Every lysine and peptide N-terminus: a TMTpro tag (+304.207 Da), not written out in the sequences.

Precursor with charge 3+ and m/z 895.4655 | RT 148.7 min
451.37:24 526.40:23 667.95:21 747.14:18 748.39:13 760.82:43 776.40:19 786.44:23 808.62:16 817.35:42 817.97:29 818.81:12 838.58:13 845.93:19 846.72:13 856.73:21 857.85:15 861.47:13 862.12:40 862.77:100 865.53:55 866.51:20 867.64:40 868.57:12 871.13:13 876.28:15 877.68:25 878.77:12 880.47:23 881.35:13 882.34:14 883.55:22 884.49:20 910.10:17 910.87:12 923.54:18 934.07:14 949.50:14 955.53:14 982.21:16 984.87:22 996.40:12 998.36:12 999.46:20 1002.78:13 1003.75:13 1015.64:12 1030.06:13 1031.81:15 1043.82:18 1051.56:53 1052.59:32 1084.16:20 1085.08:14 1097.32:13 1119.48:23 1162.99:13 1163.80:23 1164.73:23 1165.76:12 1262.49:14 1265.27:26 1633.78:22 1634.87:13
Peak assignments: 865.53: y7, 1031.81: y16^2, 786.44: b4, 923.54: b5, 667.95: b9^2, 760.82: b10^2, 1015.64: b14^2, 526.40: b6^2 or y8^2, 808.62: b11-H2O^2 or y13-H2O^2, 817.35: b11^2 or y13^2, 1051.56: y8 or b6, 1633.78: y13 or b11, 866.51: y7 M+1
Putative peptide: GFNYHQGPEWLWPIGYFLR (90%)
PTMs: only the fixed ones
Monoisotopic mass: 2683.3661 Da
Error: +3.2 ppm
Intensity explained: 27%
Bond coverage: 7 of 18
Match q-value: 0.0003
Protein match: Glycogen debranching enzyme (AGL, P35573)
Protein positions: 1442-1460
Organism: Homo sapiens
Residues whose order the peaks leave open: G1-N3, Q6-E9, L11-W12, P13-I14, G15-R19

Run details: This sample is of Homo sapiens origin. Sample conditions: strain: HEK293T; material: cultured cells; extract: AHA-labelled newly synthesized proteins, streptavidin enrichment. The proteins were cleaved with trypsin. Mass spectrometer Orbitrap Fusion Lumos, fragmentation CID. MS2 resolution: low (0.5 m/z tolerance).